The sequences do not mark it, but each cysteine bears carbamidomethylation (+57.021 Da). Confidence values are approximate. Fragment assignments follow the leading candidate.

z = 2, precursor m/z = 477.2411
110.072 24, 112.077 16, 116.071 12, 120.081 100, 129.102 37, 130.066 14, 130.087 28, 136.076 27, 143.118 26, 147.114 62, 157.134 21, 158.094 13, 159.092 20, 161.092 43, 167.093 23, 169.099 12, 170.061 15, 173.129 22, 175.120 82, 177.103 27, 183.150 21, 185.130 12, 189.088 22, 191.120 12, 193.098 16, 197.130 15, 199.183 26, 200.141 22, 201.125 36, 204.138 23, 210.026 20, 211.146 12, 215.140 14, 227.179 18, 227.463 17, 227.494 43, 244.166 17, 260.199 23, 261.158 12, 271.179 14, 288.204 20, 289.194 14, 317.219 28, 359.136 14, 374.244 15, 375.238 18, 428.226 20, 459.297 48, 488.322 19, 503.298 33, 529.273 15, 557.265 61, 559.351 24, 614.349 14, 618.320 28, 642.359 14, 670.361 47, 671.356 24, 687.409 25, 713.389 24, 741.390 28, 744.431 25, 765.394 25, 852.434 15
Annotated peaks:
  147.11 y1 +K
  260.20 y2 +I
  317.22 y3 +G
  503.30 y4 +W
  618.32 y5 +D
  765.39 y6 +F
  852.43 y7 +S
  189.09 b2 +TS
  129.10 y1-H2O
  130.09 y1-NH3
  161.09 a2
  359.14 DWG internal
  120.08 imm F
  159.09 imm W
Rank 1: TSFDWGIK (99%)
Mods: none; Chemical formula: C45H64N10O13; Precursor mass error: +2.3 ppm; Cleavages seen: 7 of 7; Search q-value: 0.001; Neutral mass: 952.468 Da

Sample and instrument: The digest was prepared with trypsin. These are HCD spectra acquired on Q Exactive HF.